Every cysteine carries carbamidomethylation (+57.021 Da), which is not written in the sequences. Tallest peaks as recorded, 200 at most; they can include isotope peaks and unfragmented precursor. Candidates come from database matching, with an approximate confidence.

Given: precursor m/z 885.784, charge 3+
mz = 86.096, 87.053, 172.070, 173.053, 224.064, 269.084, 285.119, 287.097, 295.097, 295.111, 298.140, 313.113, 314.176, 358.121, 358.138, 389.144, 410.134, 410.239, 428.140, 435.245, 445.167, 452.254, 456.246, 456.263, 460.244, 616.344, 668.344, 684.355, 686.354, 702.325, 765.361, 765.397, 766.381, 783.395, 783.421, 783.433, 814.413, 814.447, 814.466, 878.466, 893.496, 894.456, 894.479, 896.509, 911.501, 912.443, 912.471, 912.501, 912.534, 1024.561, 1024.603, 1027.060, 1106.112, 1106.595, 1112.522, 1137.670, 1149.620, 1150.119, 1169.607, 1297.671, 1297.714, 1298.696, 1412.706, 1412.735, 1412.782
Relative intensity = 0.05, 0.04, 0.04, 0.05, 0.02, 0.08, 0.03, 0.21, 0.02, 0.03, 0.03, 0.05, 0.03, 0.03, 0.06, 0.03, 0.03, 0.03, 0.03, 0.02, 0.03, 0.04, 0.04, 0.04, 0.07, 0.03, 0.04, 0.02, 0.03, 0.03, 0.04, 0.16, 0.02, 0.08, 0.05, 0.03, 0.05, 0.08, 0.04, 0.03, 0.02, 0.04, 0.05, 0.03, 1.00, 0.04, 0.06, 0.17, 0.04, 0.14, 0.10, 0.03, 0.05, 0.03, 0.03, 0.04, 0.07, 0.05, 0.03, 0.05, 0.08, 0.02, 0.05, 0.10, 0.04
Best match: DGNASGTTLLEALDCILPPTRPTDK (90%)
Chemical formula: C112H187N31O41S | Backbone bonds with an ion: 13 of 24 | Precursor neutral mass: 2654.330 Da
Labelled peaks:
y8 911.50
b3 287.10
y8+i 912.50
y9 1024.56
y11 1297.71
b3-H2O 269.08
y7 814.45
y21^2 1149.62
y4 460.24
b4 358.14
b2 173.05
y8-NH3 894.48
imm. L/I 86.10
y20^2 1106.11
y12 1412.71
y21^2+i 1150.12
b10-H2O 912.44
y8^2 456.25
y10 1137.67
internal TRPT 456.26
internal PTRPTD 668.34
y18^2 1027.06
b12-H2O 1112.52
b5-NH3 428.14
y5 616.34
b5 445.17
y8-H2O 893.50

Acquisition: The sample was obtained from Homo sapiens. Tryptic peptides from 4 µg cell lysate, injected onto 2 m monolithic silica C18 capillary column (100 µm i.d.), 8 h gradient at 500 nL/min, TripleTOF 5600. Recorded for this sample: material: induced pluripotent stem cells; strain: 32R1-P32. The digest was prepared with trypsin. Acquisition was done on TripleTOF 5600.